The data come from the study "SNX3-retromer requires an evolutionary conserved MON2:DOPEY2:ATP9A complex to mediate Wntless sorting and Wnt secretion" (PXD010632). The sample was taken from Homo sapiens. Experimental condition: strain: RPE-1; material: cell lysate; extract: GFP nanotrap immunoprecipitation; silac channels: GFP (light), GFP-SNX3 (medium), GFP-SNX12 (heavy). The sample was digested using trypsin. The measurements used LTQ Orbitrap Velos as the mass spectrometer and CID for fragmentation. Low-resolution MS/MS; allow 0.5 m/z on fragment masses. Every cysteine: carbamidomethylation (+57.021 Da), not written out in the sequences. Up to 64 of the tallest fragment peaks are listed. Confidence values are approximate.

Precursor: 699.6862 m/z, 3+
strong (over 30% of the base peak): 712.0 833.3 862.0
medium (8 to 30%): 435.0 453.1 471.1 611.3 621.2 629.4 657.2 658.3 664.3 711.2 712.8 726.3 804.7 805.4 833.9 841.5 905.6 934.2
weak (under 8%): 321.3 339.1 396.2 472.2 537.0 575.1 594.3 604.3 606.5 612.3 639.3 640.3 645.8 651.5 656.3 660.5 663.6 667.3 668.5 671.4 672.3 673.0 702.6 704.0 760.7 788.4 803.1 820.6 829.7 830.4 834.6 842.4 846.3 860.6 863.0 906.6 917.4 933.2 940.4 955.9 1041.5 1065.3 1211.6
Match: ETGSGGWPNGLTVDYLEK[+8.0142]R[+10.0083]
Probability: 99%
PTMs: a heavy SILAC label on K18 and a heavy SILAC label on R19
Calculated mass: 2096.0294 Da
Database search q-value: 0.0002
Taxon: Homo sapiens
Precursor neutral mass: 2096.037 Da
Peak annotations: 712.0: y12^2, 862.0: y15^2, 833.3: y14^2, 804.7: y13^2, 934.2: y17^2, 657.2: b7-H2O, 471.1: b6-H2O or y7^2, 905.6: y16^2, 658.3: b7-H2O iso1, 726.3: y5, 841.5: y6, 1041.5: y8, 842.4: y6 iso1, 940.4: y7, 606.5: y10^2, 321.3: y2, 1211.6: y10